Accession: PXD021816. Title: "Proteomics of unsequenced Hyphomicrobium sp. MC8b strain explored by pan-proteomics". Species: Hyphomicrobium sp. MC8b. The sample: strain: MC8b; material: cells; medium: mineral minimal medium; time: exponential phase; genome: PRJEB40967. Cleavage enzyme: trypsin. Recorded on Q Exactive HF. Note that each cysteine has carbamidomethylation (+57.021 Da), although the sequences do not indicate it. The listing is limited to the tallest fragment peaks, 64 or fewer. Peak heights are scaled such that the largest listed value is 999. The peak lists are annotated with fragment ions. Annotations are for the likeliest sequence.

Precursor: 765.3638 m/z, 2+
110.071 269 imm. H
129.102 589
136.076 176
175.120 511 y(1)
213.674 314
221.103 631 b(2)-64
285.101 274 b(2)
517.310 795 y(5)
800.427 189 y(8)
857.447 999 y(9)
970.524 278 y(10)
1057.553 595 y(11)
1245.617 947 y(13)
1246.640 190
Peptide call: M(ox)HGMSLGPADLAASR (confidence 99%)
Monoisotopic mass: 1528.7126 Da
Explained intensity: 81%
Neutral mass: 1528.713 Da
Residues whose order the peaks leave open: M1-H2, G3-M4, P8-D10, L11-S14